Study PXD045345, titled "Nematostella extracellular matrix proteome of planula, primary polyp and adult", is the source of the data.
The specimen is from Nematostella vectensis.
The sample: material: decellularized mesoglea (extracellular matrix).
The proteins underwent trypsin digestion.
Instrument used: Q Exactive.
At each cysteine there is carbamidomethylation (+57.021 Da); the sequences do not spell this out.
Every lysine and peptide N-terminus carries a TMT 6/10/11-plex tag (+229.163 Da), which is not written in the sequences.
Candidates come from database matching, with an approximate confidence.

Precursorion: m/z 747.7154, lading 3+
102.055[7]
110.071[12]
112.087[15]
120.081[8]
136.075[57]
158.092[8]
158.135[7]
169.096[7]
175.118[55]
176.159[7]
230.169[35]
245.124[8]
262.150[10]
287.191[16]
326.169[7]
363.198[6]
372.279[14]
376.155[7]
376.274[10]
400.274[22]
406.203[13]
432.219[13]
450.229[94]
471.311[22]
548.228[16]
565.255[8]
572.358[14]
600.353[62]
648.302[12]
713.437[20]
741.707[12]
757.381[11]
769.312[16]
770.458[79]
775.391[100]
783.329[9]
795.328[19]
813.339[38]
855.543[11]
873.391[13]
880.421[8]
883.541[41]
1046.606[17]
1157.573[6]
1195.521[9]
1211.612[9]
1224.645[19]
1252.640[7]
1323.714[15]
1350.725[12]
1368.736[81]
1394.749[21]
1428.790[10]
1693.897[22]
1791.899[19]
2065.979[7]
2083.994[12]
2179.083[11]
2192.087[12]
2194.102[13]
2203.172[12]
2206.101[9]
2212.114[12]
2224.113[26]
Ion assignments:
175.118,y1
262.150,y2
363.198,y3
450.229,y4
565.255,y5
775.391,y7
1195.521,y11
287.191,b1
400.274,b2
471.311,b3
600.353,b4
713.437,b5
770.458,b6
883.541,b7
1046.606,b8
1791.899,b15
158.092,y1-NH3
245.124,y2-NH3
432.219,y4-H2O
548.228,y5-NH3
757.381,y7-H2O
372.279,a2
572.358,a4
855.543,a7
741.707,prec-H2O^3+
169.096,int(PA)
326.169,int(PLD)
102.055,imm(E)
112.087,imm(R-NH3)
136.075,imm(Y)
230.169,intact tag
Interpretation: GIAELGIYPAVDPLDSTSR + a calcium ion in place of two protons (+37.947 Da) (site open)
Assignment confidence: 90%
Runners-up: -
Species: Nematostella vectensis | Neutral mass: 2240.124 Da